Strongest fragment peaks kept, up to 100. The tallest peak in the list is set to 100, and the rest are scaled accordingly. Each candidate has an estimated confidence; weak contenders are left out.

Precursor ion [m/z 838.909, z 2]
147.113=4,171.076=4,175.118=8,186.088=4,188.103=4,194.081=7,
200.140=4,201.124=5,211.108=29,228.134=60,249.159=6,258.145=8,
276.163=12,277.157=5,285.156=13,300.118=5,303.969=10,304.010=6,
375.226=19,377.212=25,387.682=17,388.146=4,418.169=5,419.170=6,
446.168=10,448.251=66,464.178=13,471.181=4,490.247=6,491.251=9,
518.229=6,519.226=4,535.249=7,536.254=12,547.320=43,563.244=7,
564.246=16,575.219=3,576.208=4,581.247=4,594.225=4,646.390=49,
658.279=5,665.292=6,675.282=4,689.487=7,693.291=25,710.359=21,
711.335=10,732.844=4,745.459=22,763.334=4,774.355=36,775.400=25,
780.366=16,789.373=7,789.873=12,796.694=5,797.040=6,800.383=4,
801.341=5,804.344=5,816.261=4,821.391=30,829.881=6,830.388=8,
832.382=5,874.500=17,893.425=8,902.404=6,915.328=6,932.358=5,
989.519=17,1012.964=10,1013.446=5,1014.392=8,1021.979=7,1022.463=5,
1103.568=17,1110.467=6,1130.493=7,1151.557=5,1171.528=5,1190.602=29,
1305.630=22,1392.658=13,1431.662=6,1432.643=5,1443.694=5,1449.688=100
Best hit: VQGSDSNDEVVVATTR - very strong, 99%
Modifications: none
Elemental formula: C67H113N21O29
Calculated monoisotopic mass: 1675.8013 Da
Matched intensity: 55%
Protein match: Valine--tRNA ligase (VARS1, E1BLV6)
Order not fixed by the main ion series: none
What each peak is:
- 175.12: y1
- 186.09: int(QG)
- 200.14: a2
- 211.11: b2-17
- 228.13: b2
- 285.16: b3
- 377.21: y3
- 388.15: int(QGSD)
- 448.25: y4
- 547.32: y5
- 646.39: y6
- 745.46: y7
- 780.37: y15-18^2
- 789.37: y15^2
- 789.87: y15^2 M+1
- 830.39: p-17^2
- 874.50: y8
- 915.33: b9-17
- 932.36: b9
- 989.52: y9
- 1014.39: b10-17
- 1103.57: y10
- 1130.49: b11
- 1190.60: y11
- 1305.63: y12
- 1392.66: y13
- 1431.66: y14-18
- 1432.64: y14-17
- 1449.69: y14

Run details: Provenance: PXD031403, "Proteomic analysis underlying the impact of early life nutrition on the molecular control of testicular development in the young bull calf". The sample comes from Bos taurus. Sample conditions: material: testes parenchyma. The sample was digested using trypsin. Mass spectrometer Q Exactive, fragmentation HCD.